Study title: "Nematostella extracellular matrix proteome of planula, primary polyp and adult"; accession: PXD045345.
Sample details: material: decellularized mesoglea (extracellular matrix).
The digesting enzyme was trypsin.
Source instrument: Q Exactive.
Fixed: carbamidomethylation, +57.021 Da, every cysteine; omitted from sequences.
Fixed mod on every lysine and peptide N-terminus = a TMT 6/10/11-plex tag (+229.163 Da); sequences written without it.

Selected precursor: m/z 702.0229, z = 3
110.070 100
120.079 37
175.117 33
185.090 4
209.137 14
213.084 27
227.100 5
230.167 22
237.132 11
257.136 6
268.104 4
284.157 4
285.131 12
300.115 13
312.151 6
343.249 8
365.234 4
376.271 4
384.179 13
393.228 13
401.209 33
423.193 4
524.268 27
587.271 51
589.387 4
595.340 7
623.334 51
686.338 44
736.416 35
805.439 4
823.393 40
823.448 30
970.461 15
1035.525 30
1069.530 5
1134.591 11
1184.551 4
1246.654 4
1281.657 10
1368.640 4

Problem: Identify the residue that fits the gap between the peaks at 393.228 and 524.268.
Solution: Delta = 131.040; match: methionine (M) (residue mass 131.040).

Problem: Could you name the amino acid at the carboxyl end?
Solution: R, arginine.

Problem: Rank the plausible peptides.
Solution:
#1 YMVISPDVFHVGEPER | 0.99

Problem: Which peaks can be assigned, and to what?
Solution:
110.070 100 immonium H
120.079 37 immonium F
175.117 33 y1
185.090 4 int(SP)
209.137 14 int(HV-CO)
213.084 27 int(PD)
227.100 5 int(EP)
230.167 22 tag ion
237.132 11 int(HV)
257.136 6 unknown
268.104 4 unknown
284.157 4 unknown
285.131 12 y5-H2O++
300.115 13 int(SPD)
312.151 6 int(PDV)
343.249 8 unknown
365.234 4 a1
376.271 4 unknown
384.179 13 y3-NH3
393.228 13 b1
401.209 33 y3
423.193 4 int(HVGE)
524.268 27 b2
587.271 51 y5
589.387 4 unknown
595.340 7 a3
623.334 51 b3
686.338 44 y6
736.416 35 b4
805.439 4 b5-H2O
823.393 40 y7
823.448 30 b5
970.461 15 y8
1035.525 30 b7
1069.530 5 y9
1134.591 11 b8
1184.551 4 y10
1246.654 4 unknown
1281.657 10 b9
1368.640 4 y12

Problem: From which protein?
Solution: Complement component C3 (NvC3-1, B9X080), residues 20 to 35.